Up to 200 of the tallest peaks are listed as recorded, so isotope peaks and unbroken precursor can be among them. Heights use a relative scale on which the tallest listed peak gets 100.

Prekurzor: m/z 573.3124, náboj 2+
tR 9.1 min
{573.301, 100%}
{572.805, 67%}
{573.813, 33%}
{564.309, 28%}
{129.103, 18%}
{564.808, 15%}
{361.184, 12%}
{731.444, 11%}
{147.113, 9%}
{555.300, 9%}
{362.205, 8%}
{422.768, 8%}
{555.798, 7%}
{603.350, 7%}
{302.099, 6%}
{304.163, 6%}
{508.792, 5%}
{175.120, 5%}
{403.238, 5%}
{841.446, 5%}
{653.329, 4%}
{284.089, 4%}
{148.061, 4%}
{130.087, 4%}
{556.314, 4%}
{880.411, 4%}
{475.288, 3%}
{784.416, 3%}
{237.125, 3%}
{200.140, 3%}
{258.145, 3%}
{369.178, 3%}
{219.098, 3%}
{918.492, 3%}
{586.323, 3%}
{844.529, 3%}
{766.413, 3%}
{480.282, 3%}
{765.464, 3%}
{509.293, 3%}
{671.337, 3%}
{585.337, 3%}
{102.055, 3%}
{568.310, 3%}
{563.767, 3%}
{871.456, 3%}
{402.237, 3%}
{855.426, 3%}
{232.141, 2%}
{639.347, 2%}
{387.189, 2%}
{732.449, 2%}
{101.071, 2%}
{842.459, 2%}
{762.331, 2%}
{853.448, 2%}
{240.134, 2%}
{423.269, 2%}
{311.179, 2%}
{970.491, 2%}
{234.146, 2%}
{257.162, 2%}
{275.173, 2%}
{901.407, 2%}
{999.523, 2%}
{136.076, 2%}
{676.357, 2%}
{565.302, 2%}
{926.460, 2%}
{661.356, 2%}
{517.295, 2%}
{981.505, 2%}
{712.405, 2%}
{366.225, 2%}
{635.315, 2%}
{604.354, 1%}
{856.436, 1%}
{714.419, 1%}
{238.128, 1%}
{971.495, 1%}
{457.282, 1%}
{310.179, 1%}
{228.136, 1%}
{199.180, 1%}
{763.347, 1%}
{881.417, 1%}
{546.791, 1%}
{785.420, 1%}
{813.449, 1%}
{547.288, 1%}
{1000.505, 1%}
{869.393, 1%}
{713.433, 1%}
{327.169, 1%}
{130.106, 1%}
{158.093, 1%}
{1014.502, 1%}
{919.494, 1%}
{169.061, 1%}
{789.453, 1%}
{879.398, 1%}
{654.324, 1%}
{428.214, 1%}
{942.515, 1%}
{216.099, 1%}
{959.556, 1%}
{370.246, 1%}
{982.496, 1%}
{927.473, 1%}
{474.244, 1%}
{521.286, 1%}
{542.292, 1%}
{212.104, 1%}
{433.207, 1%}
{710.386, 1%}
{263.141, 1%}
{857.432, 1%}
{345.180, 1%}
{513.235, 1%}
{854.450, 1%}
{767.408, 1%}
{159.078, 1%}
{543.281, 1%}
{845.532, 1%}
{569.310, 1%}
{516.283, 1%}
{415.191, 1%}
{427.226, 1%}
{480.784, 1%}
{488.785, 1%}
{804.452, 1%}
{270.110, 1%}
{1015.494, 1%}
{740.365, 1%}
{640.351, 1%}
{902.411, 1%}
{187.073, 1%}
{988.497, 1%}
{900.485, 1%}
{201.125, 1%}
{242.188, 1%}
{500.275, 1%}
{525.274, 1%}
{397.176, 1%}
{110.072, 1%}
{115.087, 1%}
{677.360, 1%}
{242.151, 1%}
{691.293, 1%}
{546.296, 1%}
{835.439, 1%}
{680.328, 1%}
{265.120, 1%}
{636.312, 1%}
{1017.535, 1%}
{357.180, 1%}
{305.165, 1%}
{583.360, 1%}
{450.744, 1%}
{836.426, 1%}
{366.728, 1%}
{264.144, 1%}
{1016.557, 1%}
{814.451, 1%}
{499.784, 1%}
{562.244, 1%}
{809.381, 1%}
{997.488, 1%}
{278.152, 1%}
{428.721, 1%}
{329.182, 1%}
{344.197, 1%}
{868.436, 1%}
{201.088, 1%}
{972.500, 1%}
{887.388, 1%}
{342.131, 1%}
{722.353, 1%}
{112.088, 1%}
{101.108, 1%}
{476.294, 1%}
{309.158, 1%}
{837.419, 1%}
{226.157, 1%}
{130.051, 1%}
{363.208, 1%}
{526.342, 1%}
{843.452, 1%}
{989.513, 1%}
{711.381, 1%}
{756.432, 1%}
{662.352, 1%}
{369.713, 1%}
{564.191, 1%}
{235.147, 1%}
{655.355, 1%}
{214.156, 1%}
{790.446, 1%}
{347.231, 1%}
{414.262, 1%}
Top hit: EGDIKQISQK (confidence 0.99)
Elemental formula: C48H84N14O18
Calculated monoisotopic mass: 1144.6088 Da
Matched intensity: 35%
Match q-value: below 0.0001
From protein: Glycerol kinase (glpK, Q726H4)
Protein positions: 23-32
Annotated peaks: 564.31 precursor-H2O++ | 129.10 y1-H2O | 564.81 precursor-H2O++ isotope | 731.44 y6 | 147.11 y1 | 362.21 y3 | 422.77 y7++ | 603.35 y5 | 302.10 b3 | 508.79 y9++ | 653.33 b6-H2O | 284.09 b3-H2O | 130.09 y1-NH3 | 475.29 y4 | 784.42 b7 | 258.15 y2-NH3 | 586.32 y5-NH3 | 844.53 y7 | 766.41 b7-H2O | 480.28 y8++ | 509.29 y9++ isotope | 671.34 b6 | 585.34 y5-H2O | 102.06 a1 | 871.46 b8 | 732.45 y6 isotope | 101.07 Imm-Q | 853.45 b8-H2O | 423.27 y7++ isotope | 257.16 y2-H2O | 275.17 y2 | 999.52 b9 | 981.51 b9-H2O | 366.23 y6++ | 604.35 y5 isotope | 714.42 y6-NH3 | 457.28 y4-H2O | 785.42 b7 isotope | 713.43 y6-H2O | 327.17 b6-H2O++ | 130.11 y1-H2O isotope | 169.06 b2-H2O | 216.10 internal-SQ | 959.56 y8 | 370.25 internal-IKQ | 263.14 b5-H2O++ | 345.18 y3-NH3 | 854.45 b8-H2O isotope | 159.08 a2 | 543.28 b5 | 845.53 y7 isotope | 427.23 b8-H2O++ | 480.78 y8++ isotope | 187.07 b2 | 201.13 internal-IS | 242.19 internal-IK | 500.28 y9-NH3++ | 525.27 b5-H2O | 397.18 b4-H2O | 242.15 internal-QI | 366.73 y6++ isotope | 499.78 y9-H2O++ | 329.18 internal-QIS | 344.20 y3-H2O | 101.11 Imm-K | 476.29 y4 isotope | 363.21 y3 isotope | 756.43 a7 | 214.16 internal-QI-CO

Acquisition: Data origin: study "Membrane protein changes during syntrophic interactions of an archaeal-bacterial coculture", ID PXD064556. Species in the dataset: Nitratidesulfovibrio vulgaris str. Hildenborough and Methanococcus maripaludis S2. Sample details: material: whole cells; medium: CCMA medium, anaerobic, 37 °C; time: stationary phase. The proteins were cleaved with trypsin. The measurements used Orbitrap Exploris 480 as the mass spectrometer and HCD for fragmentation.